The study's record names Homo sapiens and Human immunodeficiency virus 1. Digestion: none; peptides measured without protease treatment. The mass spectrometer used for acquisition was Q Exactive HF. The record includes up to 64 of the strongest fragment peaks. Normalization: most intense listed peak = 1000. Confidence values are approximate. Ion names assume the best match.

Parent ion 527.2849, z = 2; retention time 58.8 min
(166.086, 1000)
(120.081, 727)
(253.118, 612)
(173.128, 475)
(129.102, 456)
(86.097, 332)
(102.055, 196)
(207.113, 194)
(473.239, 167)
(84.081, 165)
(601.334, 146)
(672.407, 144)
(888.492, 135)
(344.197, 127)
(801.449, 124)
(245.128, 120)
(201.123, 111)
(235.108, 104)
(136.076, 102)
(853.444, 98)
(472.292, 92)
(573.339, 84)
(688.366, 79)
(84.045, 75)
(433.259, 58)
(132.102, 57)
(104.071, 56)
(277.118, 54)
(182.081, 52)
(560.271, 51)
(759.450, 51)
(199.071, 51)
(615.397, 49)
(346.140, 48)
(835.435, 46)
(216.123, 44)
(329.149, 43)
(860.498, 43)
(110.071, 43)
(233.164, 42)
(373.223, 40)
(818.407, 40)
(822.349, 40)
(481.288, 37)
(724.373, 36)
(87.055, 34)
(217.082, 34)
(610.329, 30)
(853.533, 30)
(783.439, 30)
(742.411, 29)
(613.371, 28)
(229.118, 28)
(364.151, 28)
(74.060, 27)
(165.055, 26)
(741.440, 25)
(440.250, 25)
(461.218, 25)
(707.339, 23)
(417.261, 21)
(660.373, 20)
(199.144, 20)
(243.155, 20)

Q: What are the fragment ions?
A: 84.05 immonium E-H2O, 84.08 immonium K-NH3, 86.10 immonium L/I, 102.06 immonium E, 120.08 immonium F, 166.09 y1, 173.13 a2, 199.07 int ES-H2O, 201.12 b2, 217.08 int ES, 229.12 int VE, 235.11 y2-H2O, 245.13 int PF, 253.12 y2, 344.20 int PFV, 364.15 y3-H2O, 373.22 int KPF, 472.29 int KPFV, 473.24 int PFVE, 560.27 int PFVES, 573.34 b5, 672.41 b6, 707.34 y6-H2O, 783.44 b7-H2O, 801.45 b7, 835.44 y7-H2O, 853.44 y7

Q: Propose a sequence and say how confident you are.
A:
* SIKPFVESF (near certain)
Probably mixed in: FIRVVGSEF [z=2] - 417.26 b3, 615.40 b5, 759.45 b7, 888.49 b8